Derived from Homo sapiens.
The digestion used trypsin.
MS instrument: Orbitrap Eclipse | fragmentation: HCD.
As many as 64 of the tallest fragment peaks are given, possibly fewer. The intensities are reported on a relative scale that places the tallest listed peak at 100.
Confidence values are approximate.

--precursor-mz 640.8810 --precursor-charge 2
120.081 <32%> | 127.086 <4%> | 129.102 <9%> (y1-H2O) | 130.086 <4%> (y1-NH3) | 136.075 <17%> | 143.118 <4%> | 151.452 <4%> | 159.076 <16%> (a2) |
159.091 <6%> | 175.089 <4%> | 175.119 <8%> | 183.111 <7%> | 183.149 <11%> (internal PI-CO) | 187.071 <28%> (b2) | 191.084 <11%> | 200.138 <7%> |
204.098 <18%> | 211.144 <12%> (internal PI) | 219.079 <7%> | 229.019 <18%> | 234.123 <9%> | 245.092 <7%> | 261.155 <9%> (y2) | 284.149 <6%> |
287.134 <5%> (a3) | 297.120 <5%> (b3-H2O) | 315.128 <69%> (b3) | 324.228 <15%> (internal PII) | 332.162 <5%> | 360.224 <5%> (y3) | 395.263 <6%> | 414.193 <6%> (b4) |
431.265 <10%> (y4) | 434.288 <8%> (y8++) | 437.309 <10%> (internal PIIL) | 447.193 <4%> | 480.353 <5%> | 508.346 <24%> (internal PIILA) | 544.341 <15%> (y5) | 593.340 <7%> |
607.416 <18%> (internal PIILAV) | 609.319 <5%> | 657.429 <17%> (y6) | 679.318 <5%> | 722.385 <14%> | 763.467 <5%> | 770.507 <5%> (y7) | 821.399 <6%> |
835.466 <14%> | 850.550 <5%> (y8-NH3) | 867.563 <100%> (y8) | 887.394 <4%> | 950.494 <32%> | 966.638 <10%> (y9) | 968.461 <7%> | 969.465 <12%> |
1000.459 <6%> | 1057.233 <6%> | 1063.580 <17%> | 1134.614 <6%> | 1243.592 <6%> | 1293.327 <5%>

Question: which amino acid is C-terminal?
Lysine (K)

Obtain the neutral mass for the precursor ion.
1279.747 Da, obtained as 2 × (m/z − 1.00728).

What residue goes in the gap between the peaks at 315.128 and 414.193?
The peaks are 99.065 apart, matching valine (V) with residue mass 99.068.

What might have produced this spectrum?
{"DAQVPIILAVNK": "very strong, 99%"}
Likely co-fragmented peptide: M(+15.99)ALDIEIAAYR [z=2] - y1 175.119, b2 219.079, b3 332.162, b4 447.193, y5 593.340, y6 722.385, y7 835.466, y8 950.494, y9 1063.580, y10 1134.614